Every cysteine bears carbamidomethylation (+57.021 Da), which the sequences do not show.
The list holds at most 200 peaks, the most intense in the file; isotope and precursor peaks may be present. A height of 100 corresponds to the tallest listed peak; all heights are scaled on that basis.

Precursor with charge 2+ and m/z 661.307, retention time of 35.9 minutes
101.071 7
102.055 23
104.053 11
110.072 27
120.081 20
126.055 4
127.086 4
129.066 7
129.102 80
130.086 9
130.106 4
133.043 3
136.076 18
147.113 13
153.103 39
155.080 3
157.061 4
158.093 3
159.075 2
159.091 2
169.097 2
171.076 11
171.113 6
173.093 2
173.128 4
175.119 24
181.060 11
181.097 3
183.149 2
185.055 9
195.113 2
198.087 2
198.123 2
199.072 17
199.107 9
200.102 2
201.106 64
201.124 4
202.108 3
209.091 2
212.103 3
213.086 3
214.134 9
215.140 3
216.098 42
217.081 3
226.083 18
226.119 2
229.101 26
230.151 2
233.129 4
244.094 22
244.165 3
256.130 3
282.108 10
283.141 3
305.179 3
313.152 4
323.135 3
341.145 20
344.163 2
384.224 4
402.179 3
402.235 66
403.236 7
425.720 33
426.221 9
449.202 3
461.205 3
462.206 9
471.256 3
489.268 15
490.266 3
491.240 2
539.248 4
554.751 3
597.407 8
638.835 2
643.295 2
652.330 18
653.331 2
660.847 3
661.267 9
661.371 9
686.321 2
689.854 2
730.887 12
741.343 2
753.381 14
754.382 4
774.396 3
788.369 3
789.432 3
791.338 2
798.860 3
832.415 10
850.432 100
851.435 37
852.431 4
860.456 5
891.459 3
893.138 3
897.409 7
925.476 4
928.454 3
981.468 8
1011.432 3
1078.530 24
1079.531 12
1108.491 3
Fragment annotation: y1 +K at 147.11; y3 +GT at 305.18; y4 +P at 402.24; y5 +S at 489.27; y6 +Y at 652.33; y7 +T at 753.38; y8 +P at 850.43; y8++ at 425.72; y9 +M at 981.47; y9++ at 491.24; y10 +P at 1078.53; b2 +NE at 244.09; b3 +P at 341.15; y1-H2O at 129.10; y1-NH3 at 130.09; y2-H2O at 230.15; y4-H2O at 384.22; y5-H2O at 471.26; y8-H2O at 832.42; b2-H2O at 226.08; b3-H2O at 323.14; a2 at 216.10; a3 at 313.15; internal-PG-CO at 127.09; internal-PG at 155.08; internal-GT at 159.08; internal-PT-CO at 171.11; internal-PT-H2O at 181.10; internal-PT at 199.11; internal-PM-CO at 201.11; internal-PM at 229.10; internal-PGT at 256.13; internal-PTYS at 449.20; immonium E at 102.06; immonium M at 104.05; immonium Y at 136.08; y1-H2O isotope at 130.11; internal-PM-CO isotope at 202.11; y4 isotope at 403.24; y8++ isotope at 426.22; y6 isotope at 653.33; y7 isotope at 754.38; y8 isotope at 851.44; y8 2nd isotope at 852.43; y10 isotope at 1079.53
Best candidate: NEPMPTYSPGTK
Confidence: confident
Modified residues: none | Monoisotopic mass: 1320.6020 Da | Bond coverage: 9 of 11 | Measured neutral mass: 1320.599 Da | Stretches of unproven order: N1-E2, G10-T11

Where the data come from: This one is from Dreissena polymorpha. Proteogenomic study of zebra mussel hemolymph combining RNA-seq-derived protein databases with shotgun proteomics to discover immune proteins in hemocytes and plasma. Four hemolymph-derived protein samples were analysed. The digestion used trypsin. Measurements were performed with Q Exactive as the instrument.